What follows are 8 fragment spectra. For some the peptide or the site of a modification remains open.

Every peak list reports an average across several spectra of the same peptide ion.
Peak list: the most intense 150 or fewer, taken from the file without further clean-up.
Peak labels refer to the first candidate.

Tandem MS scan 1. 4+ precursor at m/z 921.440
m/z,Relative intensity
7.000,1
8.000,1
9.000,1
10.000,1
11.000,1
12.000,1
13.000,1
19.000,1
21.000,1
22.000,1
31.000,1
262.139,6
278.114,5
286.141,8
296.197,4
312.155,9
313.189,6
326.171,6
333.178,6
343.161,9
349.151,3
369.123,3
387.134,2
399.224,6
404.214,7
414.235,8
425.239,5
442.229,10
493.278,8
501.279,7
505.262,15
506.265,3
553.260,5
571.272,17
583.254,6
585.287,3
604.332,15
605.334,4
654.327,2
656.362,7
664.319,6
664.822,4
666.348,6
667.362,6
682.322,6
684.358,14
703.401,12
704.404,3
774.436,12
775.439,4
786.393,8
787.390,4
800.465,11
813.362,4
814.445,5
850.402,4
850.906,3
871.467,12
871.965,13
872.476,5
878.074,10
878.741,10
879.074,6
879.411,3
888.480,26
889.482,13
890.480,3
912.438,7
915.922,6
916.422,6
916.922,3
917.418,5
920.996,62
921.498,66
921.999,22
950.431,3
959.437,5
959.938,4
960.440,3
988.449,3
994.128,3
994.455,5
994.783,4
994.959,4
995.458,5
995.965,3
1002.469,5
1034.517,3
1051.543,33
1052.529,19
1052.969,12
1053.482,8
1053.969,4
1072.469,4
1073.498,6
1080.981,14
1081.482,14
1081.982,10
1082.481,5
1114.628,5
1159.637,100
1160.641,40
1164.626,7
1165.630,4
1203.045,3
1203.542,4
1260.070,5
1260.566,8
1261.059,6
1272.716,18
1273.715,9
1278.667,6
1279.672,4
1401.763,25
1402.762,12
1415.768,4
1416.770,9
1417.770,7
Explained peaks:
262.139	y2
333.178	y3
404.214	y4
505.262	y5
604.332	y6
703.401	y7
774.436	y8
888.480	y9
1051.543	y10
1164.626	y11
1278.667	y12
387.134	b3
583.254	b5
682.322	b6
813.362	b7
912.438	b8
664.319	b12(2+)
850.402	b16(2+)
915.922	b17(2+)
959.437	b18(2+)
1080.981	b21(2+)
1203.045	b23(2+)
1260.070	b24(2+)
878.074	b25(3+)
994.128	b28(3+)
1034.517	y10-NH3
369.123	b3-H2O
950.431	b18-H2O(2+)
1072.469	b21-NH3(2+)
654.327	a6
286.141	internal PST
296.197	internal PVV
349.151	internal YNA
506.265	y5 iso1
605.334	y6 iso1
664.822	b12(2+) iso1
704.404	y7 iso1
775.439	y8 iso1
850.906	b16(2+) iso1
889.482	y9 iso1
890.480	y9 iso2
916.422	b17(2+) iso1
916.922	b17(2+) iso2
917.418	b17(2+) iso3
959.938	b18(2+) iso1
960.440	b18(2+) iso2
994.455	b28(3+) iso1
994.783	b28(3+) iso2
1052.529	y10 iso1
1081.482	b21(2+) iso1
1081.982	b21(2+) iso2
1082.481	b21(2+) iso3
1165.630	y11 iso1
1203.542	b23(2+) iso1
1260.566	b24(2+) iso1
1261.059	b24(2+) iso2
1279.672	y12 iso1
ID: C[Pyro-carbamidomethyl]DKPVVMVGAMRPSTSMSADGPFNLYNAVVTAADK - almost certain, 99%
Modifications: cyclised carbamidomethylation on C1
Explained intensity: 38%
Source protein: L-asparaginase 2 (ansB, P00805)
Position in protein: 127-161
Protein's organism: Escherichia coli
Residues the ladder does not order: C1-K3, P4-V5, G9-R12, P13-S16, A19-G21, P22-F23, D34-K35

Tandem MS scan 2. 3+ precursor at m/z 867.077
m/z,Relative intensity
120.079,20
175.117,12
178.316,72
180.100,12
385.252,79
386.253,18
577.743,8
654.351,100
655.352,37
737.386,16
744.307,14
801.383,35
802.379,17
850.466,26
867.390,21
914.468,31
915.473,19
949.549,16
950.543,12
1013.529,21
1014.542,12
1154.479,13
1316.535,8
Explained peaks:
175.117	y1
385.252	y3
654.351	y6
801.383	y7
914.468	y8
1013.529	y9
1154.479	b11
577.743	b11(2+)
744.307	b14(2+)
737.386	y7-CH4SO
850.466	y8-CH4SO
949.549	y9-CH4SO
120.079	F immonium
386.253	y3 iso1
655.352	y6 iso1
802.379	y7 iso1
915.473	y8 iso1
950.543	y9-CH4SO iso1
1014.542	y9 iso1
ID: ATPHIN[Deamidated]AEM[Oxidation]GDFADVVLM[Oxidation]PGDPLR - highly likely, 90%
Modifications: deamidation on N6, oxidation on M9 and oxidation on M18
Explained intensity: 82%
Source protein: Purine nucleoside phosphorylase DeoD-type (deoD, P0ABP8)
Position in protein: 2-25
Protein's organism: Escherichia coli
Residues the ladder does not order: A1-D11, F12-D14, P19-D21, P22-L23

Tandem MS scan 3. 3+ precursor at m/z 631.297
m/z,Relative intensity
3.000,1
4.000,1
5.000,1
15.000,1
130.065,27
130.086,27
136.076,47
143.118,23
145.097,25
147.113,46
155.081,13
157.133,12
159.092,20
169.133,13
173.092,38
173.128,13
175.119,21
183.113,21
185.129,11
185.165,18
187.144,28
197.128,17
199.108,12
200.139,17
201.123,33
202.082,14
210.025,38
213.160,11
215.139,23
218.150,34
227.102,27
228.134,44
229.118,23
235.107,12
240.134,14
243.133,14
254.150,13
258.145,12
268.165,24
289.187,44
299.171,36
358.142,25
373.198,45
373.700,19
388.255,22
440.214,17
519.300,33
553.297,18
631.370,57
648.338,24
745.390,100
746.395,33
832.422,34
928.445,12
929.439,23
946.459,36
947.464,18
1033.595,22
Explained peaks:
147.113	y1
218.150	y2
289.187	y3
145.097	y3(2+)
388.255	y4
519.300	y5
648.338	y6
745.390	y7
373.198	y7(2+)
832.422	y8
946.459	y9
173.092	b2
130.086	y1-NH3
200.139	y2-H2O
201.123	y2-NH3
929.439	y9-NH3
155.081	b2-H2O
268.165	b3-H2O
440.214	b5-H2O
553.297	b6-H2O
187.144	internal TI-CO
197.128	internal TI-H2O
199.108	internal PE-CO
202.082	internal NS
215.139	internal TI
227.102	internal PE
229.118	internal ID
243.133	internal LE
358.142	internal PEM
373.700	y7(2+) iso1
746.395	y7 iso1
947.464	y9 iso1
ID: ATIDGLEN[Deamidated]MNSPEMVAAK - highly likely, 95%
Modifications: deamidation on N8
Explained intensity: 65%
Source protein: Small ribosomal subunit protein uS5 (rpsE, P0A7W1)
Position in protein: 139-156
Protein's organism: Escherichia coli
Residues the ladder does not order: A1-T2, I3-M9

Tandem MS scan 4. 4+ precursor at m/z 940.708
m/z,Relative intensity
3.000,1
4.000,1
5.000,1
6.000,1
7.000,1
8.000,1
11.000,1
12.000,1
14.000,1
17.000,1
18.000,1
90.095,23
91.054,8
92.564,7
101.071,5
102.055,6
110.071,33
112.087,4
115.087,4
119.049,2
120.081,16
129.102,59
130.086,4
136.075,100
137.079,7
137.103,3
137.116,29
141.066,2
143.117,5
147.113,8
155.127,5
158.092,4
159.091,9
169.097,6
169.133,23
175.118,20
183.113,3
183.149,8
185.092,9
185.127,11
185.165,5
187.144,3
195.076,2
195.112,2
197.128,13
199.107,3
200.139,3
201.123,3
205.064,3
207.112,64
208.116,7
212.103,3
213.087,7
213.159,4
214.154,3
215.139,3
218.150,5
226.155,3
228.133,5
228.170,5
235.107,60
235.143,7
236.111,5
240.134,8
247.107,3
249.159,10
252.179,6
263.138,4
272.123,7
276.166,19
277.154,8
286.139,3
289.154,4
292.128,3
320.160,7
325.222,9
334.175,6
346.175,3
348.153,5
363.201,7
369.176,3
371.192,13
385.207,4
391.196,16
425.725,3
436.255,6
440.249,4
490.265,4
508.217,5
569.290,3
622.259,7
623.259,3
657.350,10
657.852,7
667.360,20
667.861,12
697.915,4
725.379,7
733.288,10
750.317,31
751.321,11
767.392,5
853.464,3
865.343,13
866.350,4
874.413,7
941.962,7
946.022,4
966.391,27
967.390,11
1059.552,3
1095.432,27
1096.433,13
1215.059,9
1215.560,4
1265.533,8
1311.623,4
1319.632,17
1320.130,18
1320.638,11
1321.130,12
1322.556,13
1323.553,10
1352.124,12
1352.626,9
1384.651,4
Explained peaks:
175.118	y1
276.166	y2
508.217	y4
622.259	y5
750.317	y6
865.343	y7
966.391	y8
1095.432	y9
1265.533	y11
1322.556	y12
235.107	b2
334.175	b3
391.196	b4
490.265	b5
158.092	y1-NH3
733.288	y6-NH3
207.112	a2
363.201	a4
169.133	internal PV-CO
185.092	internal DP-CO
197.128	internal PV
199.107	internal PT
205.064	internal M[Oxidation]G
213.087	internal DP
228.133	internal GGI
228.170	internal VK
235.143	internal YV-CO
263.138	internal YV
272.123	internal GVD
320.160	internal YVG
325.222	internal PVK
369.176	internal GVDP
371.192	internal VGVD
440.249	internal DPVK
101.071	Q immonium
102.055	E immonium
110.071	H immonium
112.087	R-NH3 immonium
136.075	Y immonium
137.079	Y immonium iso1
208.116	a2 iso1
236.111	b2 iso1
623.259	y5 iso1
751.321	y6 iso1
866.350	y7 iso1
967.390	y8 iso1
1096.433	y9 iso1
1323.553	y12 iso1
ID: AYVGVDPVKEPIPVRPTAHYTM[Oxidation]GGIETDQNCETR - highly likely, 90%
Modifications: oxidation on M22
Explained intensity: 57%
Source protein: Fumarate reductase flavoprotein subunit (frdA, P00363)
Position in protein: 338-371
Protein's organism: Escherichia coli
Residues the ladder does not order: A1-Y2, D6-M22, G24-I25, C31-E32

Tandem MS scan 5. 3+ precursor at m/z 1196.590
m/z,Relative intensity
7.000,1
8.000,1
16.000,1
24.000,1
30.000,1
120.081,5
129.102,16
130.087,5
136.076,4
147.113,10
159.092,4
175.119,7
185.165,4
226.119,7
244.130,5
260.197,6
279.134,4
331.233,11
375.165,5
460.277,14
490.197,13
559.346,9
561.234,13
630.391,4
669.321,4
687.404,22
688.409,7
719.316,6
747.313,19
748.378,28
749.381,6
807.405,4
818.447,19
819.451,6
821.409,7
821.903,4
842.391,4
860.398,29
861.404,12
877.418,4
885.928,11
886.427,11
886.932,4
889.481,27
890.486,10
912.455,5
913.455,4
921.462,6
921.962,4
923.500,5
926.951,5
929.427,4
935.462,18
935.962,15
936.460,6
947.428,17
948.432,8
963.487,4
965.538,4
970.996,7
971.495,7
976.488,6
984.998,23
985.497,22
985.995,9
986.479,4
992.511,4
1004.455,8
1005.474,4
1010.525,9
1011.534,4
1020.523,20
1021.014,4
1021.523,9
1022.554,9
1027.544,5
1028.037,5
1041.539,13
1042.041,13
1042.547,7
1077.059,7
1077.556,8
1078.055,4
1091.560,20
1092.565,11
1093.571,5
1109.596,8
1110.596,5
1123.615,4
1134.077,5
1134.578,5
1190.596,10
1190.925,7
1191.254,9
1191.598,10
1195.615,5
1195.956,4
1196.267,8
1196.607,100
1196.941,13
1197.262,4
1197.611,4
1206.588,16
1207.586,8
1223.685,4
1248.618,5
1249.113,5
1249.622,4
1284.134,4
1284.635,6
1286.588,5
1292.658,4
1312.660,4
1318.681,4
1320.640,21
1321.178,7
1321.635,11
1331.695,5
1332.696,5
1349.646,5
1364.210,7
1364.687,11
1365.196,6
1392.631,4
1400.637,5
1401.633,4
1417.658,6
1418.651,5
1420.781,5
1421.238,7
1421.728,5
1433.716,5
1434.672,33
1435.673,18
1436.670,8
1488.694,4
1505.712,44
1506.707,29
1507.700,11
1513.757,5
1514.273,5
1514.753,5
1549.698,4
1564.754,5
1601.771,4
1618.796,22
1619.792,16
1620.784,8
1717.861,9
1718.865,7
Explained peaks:
147.113	y1
260.197	y2
331.233	y3
460.277	y4
559.346	y5
687.404	y7
818.447	y8
889.481	y9
1020.523	y10
1091.560	y11
1206.588	y12
1320.640	y13
1292.658	y25(2+)
1321.178	y26(2+)
1364.687	y27(2+)
1421.238	y28(2+)
244.130	b2
375.165	b3
490.197	b4
561.234	b5
747.313	b6
860.398	b7
947.428	b8
1004.455	b9
1286.588	b12
1400.637	b13
821.409	b15(2+)
885.928	b16(2+)
935.462	b17(2+)
984.998	b18(2+)
1041.539	b19(2+)
1077.059	b20(2+)
1564.754	b30(2+)
129.102	y1-H2O
130.087	y1-NH3
1417.658	y14-H2O
1488.694	y15-H2O
1601.771	y16-H2O
1312.660	y26-NH3(2+)
226.119	b2-H2O
842.391	b7-H2O
929.427	b8-H2O
877.418	b16-NH3(2+)
926.951	b17-NH3(2+)
976.488	b18-NH3(2+)
719.316	a6
1190.596	parent-H2O(3+)
159.092	W immonium
688.409	y7 iso1
819.451	y8 iso1
821.903	b15(2+) iso1
861.404	b7 iso1
886.427	b16(2+) iso1
886.932	b16(2+) iso2
890.486	y9 iso1
935.962	b17(2+) iso1
936.460	b17(2+) iso2
948.432	b8 iso1
985.497	b18(2+) iso1
985.995	b18(2+) iso2
1005.474	b9 iso1
1021.523	y10 iso1
1042.041	b19(2+) iso1
1042.547	b19(2+) iso2
1077.556	b20(2+) iso1
1078.055	b20(2+) iso2
1092.565	y11 iso1
1093.571	y11 iso2
1190.925	parent-H2O(3+) iso1
1191.254	parent-H2O(3+) iso2
1191.598	parent-H2O(3+) iso3
1207.586	y12 iso1
1321.635	y13 iso1
1365.196	y27(2+) iso1
1401.633	b13 iso1
1418.651	y14-H2O iso1
1421.728	y28(2+) iso1
ID: DKMDAWLSGPNANKIEVVIAN[Deamidated]NDAMAMGAVEALK - about even, 50% or DKMDAWLSGPNANKIEVVIANN[Deamidated]DAMAMGAVEALK - about even, 50%
Source protein: D-galactose/methyl-galactoside binding periplasmic protein MglB (mglB, P0AEE5)
Position in protein: 213-246
Protein's organism: Escherichia coli

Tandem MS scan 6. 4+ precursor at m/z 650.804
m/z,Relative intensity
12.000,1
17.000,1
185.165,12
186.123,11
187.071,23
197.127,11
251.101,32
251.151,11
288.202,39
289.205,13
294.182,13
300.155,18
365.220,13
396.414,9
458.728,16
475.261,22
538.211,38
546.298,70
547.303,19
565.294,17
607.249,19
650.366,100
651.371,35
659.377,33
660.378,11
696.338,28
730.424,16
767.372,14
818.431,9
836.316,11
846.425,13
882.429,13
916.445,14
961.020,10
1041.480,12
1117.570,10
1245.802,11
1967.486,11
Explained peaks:
294.182	y2
365.220	y3
565.294	y5
696.338	y6
767.372	y7
187.071	b2
300.155	b3
607.249	y11-NH3(2+)
ID: DAIATVNKQEDANFSNN[Deamidated]AMAEAFK - less likely, 35% or DAIATVNKQEDAN[Deamidated]FSNNAMAEAFK - less likely, 20% or DAIATVN[Deamidated]KQEDANFSNNAMAEAFK - less likely, 15% or DAIATVNKQEDANFSN[Deamidated]NAMAEAFK - less likely, 15%
Source protein: Small ribosomal subunit protein bS1 (rpsA, P0AG67)
Position in protein: 529-552
Protein's organism: Escherichia coli

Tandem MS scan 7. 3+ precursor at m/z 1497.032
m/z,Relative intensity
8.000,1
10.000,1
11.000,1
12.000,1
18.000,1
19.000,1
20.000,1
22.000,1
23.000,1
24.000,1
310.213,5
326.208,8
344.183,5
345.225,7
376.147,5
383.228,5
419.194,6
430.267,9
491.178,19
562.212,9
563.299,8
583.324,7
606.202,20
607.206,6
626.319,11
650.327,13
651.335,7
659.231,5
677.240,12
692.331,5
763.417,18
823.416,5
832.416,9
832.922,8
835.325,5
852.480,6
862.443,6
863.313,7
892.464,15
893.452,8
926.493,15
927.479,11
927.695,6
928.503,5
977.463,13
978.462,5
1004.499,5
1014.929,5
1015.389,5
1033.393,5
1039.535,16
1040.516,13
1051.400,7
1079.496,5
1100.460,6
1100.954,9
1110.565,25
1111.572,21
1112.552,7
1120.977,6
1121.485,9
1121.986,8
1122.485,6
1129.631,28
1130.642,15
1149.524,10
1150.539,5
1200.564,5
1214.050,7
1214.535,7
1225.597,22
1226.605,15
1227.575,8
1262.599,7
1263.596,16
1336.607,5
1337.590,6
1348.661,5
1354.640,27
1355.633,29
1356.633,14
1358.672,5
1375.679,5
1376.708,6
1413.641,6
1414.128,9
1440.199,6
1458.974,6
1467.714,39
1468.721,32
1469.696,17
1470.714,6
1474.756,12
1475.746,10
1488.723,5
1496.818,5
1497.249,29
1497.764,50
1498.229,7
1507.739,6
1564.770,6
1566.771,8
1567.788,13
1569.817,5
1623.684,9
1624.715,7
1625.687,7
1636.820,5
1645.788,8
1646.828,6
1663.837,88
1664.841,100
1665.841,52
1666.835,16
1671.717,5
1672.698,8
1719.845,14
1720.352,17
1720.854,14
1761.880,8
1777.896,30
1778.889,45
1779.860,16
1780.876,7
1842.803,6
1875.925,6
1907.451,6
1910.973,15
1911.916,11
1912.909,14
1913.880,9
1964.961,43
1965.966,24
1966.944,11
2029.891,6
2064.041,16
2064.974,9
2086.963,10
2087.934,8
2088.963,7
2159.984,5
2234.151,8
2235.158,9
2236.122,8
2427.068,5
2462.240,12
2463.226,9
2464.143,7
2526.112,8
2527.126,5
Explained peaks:
345.225	y3
563.299	y5
650.327	y6
763.417	y7
892.464	y8
1039.535	y9
1110.565	y10
1225.597	y11
1354.640	y12
1467.714	y13
1566.771	y14
1663.837	y15
832.416	y15(2+)
1778.889	y16
1964.961	y17
2064.041	y18
2462.240	y22
1719.845	y32(2+)
562.212	b5
677.240	b6
863.313	b7
1051.400	b9
1671.717	b15
1100.460	b21(2+)
1413.641	b26(2+)
1336.607	y12-H2O
1337.590	y12-NH3
1645.788	y15-H2O
1646.828	y15-NH3
823.416	y15-H2O(2+)
1761.880	y16-NH3
1469.696	y27-NH3(2+)
659.231	b6-H2O
1033.393	b9-H2O
1911.916	b35-NH3(2+)
835.325	a7
310.213	internal PVL
376.147	internal PDY
419.194	internal LSSM
491.178	internal PDYD
606.202	internal PDYDD
607.206	internal PDYDD iso1
651.335	y6 iso1
832.922	y15(2+) iso1
1100.954	b21(2+) iso1
1111.572	y10 iso1
1226.605	y11 iso1
1355.633	y12 iso1
1356.633	y12 iso2
1414.128	b26(2+) iso1
1468.721	y13 iso1
1567.788	y14 iso1
1664.841	y15 iso1
1665.841	y15 iso2
1666.835	y15 iso3
1672.698	b15 iso1
1720.352	y32(2+) iso1
1720.854	y32(2+) iso2
1965.966	y17 iso1
1966.944	y17 iso2
2463.226	y22 iso1
ID: APDYDDWSTPSELGHAGLN[Deamidated]GDILVWN[Deamidated]PVLEDAFELSSMGIR - almost certain, 99%
Modifications: deamidation on N19 and deamidation on N26
Explained intensity: 59%
Source protein: Aspartate--ammonia ligase (asnA, P00963)
Position in protein: 215-255
Protein's organism: Escherichia coli
Residues the ladder does not order: A1-D5, S8-T9, P10-H15, A16-N19, G20-D21, S37-M38, G39-R41

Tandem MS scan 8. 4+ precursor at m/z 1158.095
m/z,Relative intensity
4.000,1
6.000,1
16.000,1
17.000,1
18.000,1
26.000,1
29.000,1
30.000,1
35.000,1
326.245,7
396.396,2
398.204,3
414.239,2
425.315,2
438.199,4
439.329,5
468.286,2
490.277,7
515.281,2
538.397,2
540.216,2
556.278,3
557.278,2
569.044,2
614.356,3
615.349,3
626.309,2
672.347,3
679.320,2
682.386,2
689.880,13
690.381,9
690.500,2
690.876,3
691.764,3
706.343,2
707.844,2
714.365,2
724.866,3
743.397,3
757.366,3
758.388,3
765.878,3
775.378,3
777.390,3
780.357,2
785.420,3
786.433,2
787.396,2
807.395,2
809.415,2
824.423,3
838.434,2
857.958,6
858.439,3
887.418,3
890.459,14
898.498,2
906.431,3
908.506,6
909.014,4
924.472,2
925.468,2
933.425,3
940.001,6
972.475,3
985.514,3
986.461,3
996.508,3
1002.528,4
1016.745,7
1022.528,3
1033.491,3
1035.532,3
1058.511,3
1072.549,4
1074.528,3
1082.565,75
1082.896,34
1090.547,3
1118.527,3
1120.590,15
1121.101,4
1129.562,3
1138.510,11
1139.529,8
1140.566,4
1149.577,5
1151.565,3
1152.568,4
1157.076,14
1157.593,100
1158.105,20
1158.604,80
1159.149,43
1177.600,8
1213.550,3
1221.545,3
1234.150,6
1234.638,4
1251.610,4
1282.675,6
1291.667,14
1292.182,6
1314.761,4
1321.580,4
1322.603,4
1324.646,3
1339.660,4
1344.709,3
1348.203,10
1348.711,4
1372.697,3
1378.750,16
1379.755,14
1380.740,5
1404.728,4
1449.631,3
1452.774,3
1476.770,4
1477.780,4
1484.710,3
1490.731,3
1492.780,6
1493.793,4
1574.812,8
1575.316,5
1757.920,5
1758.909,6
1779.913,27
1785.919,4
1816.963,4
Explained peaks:
468.286	y4
615.349	y5
672.347	y6
785.420	y7
898.498	y8
1378.750	y13
689.880	y13(2+)
1492.780	y14
908.506	y17(2+)
1002.528	y19(2+)
1348.203	y26(2+)
1484.710	y29(2+)
414.239	b4
515.281	b5
614.356	b6
743.397	b7
858.439	b8
1072.549	b10
1129.562	b11
996.508	b20(2+)
1314.761	y13-CH4SO
1339.660	y26-NH3(2+)
1452.774	y29-CH4SO(2+)
556.278	b11-H2O(2+)
1282.675	b13-H2O
765.878	b15-H2O(2+)
1139.529	b23-NH3(2+)
1158.105	parent(4+)
690.381	y13(2+) iso1
690.876	y13(2+) iso2
786.433	y7 iso1
909.014	y17(2+) iso1
1348.711	y26(2+) iso1
1379.755	y13 iso1
1380.740	y13 iso2
1493.793	y14 iso1
ID: DGKLTVEDLTGGNFTITN[Deamidated]GGVFGSLMSTPIINPPQSAILGM[Oxidation]HAIK - about even, 55% or DGKLTVEDLTGGN[Deamidated]FTITNGGVFGSLMSTPIINPPQSAILGM[Oxidation]HAIK - less likely, 35%
Source protein: Dihydrolipoyllysine-residue succinyltransferase component of 2-oxoglutarate dehydrogenase complex (sucB, P0AFG6)
Position in protein: 308-352
Protein's organism: Escherichia coli

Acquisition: The sample is from Escherichia coli. The peptide ions were fragmented by HCD.